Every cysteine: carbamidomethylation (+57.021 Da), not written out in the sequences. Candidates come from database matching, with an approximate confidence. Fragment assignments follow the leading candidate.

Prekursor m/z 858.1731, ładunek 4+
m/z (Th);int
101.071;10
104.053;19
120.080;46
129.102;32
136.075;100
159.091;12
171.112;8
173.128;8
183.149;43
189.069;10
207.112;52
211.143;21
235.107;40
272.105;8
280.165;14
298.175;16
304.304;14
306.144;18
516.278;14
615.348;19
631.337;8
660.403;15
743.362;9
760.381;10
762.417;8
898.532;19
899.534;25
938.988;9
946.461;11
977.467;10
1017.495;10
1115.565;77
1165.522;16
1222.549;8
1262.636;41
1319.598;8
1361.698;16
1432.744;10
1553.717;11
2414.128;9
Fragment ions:
* 101.07 = Imm-Q
* 104.05 = Imm-M
* 120.08 = Imm-F
* 129.10 = y1-H2O
* 136.08 = Imm-Y
* 183.15 = PI-CO internal
* 189.07 = GM internal
* 207.11 = a2
* 211.14 = PI internal
* 235.11 = b2
* 280.17 = TVP-H2O internal
* 298.18 = TVP internal
* 306.14 = SFA internal
* 516.28 = PISFA internal
* 615.35 = PISFAV internal
* 660.40 = y6
* 938.99 = y17(2+)
* 977.47 = b10
* 1115.57 = y10
* 1165.52 = b12
* 1222.55 = b13
* 1262.64 = y11
* 1361.70 = y12
* 1432.74 = y13
* 1553.72 = b16
Candidates, best first:
- YAGGTNDKGIGMGMTVPISFAVFPNEDGSLQKK 90%
Formula: C151H237N39O48S2
Matched intensity: 80%
Bonds covered: 10 of 32
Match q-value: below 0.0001
Precursor neutral mass: 3428.663 Da
Order not shown by the fragments: Y1-A2, G3-I10, G11-M12, M14-V16, P17-F20, P24-D27, G28-K33
Looks chimeric with: GLTPPASYNLDDDQAAWENELQK, charge 3, m/z 859.06; its peaks: b2 171.11, y5 631.34, y6 760.38, y7 946.46, y8 1017.50

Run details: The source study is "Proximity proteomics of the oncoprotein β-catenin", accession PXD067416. Species of origin: Homo sapiens. Conditions of this sample: strain: HEK293T; material: cells, streptavidin pull-down of biotinylated proteins; treatment: biotin; dose: 500 µM biotin; time: 3 h biotin labelling; medium: DMEM with 10% fetal bovine serum. The peptides come from proteins digested with trypsin. MS instrument: LTQ Orbitrap Velos | fragmentation: HCD.